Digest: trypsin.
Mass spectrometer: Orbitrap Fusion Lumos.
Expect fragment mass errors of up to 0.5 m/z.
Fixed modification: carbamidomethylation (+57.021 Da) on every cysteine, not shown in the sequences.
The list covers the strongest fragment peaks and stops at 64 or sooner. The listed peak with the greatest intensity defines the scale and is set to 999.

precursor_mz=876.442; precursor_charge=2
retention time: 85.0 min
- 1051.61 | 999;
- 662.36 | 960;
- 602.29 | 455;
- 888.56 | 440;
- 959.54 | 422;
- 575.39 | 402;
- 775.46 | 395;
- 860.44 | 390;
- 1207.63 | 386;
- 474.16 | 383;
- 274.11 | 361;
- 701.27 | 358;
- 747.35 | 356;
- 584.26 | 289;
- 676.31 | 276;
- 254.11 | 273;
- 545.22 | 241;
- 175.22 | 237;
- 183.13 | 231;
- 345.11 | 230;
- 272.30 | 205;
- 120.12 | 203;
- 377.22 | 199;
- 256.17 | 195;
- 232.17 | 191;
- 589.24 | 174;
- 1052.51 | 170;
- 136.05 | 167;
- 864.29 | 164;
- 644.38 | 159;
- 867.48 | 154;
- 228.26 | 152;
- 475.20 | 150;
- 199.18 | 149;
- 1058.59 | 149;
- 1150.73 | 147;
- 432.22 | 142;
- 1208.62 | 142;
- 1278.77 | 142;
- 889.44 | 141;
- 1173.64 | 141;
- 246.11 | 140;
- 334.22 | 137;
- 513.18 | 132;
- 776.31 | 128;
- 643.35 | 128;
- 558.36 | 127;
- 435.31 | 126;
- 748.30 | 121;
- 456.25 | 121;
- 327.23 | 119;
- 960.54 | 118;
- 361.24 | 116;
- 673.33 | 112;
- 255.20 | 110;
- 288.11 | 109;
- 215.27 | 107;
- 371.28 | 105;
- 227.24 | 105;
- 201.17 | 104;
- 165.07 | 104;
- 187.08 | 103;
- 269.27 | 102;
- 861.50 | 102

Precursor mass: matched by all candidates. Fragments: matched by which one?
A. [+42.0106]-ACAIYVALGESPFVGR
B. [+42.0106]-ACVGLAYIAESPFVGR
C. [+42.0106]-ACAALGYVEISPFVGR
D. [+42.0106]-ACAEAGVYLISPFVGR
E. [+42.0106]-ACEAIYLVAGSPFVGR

D; [+42.0106]-ACAEAGVYLISPFVGR. b and y ions with a match: 6 for A, 6 for B, 8 for C, 17 for D and 8 for E.

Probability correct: 85%
Explained peaks:
* 175.22 = y1
* 232.17 = y2
* 575.39 = y5
* 662.36 = y6
* 775.46 = y7
* 888.56 = y8
* 1051.61 = y9
* 1150.73 = y10
* 1207.63 = y11
* 1278.77 = y12
* 274.11 = b2
* 345.11 = b3
* 474.16 = b4
* 545.22 = b5
* 602.29 = b6
* 701.27 = b7
* 864.29 = b8
* 558.36 = y5-NH3
* 644.38 = y6-H2O
* 256.17 = b2-H2O
* 327.23 = b3-H2O
* 456.25 = b4-H2O
* 584.26 = b6-H2O
* 959.54 = b9-H2O
* 246.11 = a2
* 673.33 = a7
* 867.48 = p-H2O^2
* 120.12 = immonium F
* 136.05 = immonium Y
* 475.20 = b4 isotope
* 776.31 = y7 isotope
* 889.44 = y8 isotope
* 960.54 = b9-H2O isotope
* 1052.51 = y9 isotope
* 1208.62 = y11 isotope